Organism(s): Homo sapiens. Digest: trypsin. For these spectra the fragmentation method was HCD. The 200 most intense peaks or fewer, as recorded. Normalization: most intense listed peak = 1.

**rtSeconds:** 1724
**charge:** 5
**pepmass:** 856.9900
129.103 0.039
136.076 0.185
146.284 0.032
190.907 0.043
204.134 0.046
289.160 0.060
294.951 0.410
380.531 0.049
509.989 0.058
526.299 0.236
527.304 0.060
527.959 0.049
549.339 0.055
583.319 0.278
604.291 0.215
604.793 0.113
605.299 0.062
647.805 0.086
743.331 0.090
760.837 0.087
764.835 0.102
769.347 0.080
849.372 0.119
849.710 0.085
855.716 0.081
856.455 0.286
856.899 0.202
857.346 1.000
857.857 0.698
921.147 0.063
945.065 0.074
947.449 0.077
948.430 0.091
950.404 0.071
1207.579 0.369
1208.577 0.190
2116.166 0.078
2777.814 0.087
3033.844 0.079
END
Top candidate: QPHGGQQKPSYGSGYQSHQGQQQSYNQSPYSNYGPPQGK picked at isotope +1
Certainty: 0.25
Lower-ranked matches: QPHGGQQKPSYGSGYQSHQGQQQSYN[Deamidated]QSPYSNYGPPQGK (prob. 0.05); Q[Deamidated]PHGGQQKPSYGSGYQSHQGQQQSYNQSPYSNYGPPQGK (prob. 0.05)
Assigned peaks under the best match: 204.134 y(2), 526.299 y(5), 583.319 y(6), 947.449 y(9), 1207.579 y(11), 604.291 y(11)²⁺, 647.805 y(12)²⁺, 129.103 y(1)-H2O, 136.076 imm. Y, 527.304 y(5) M+1, 604.793 y(11)²⁺ M+1, 605.299 y(11)²⁺ M+2, 1208.577 y(11) M+1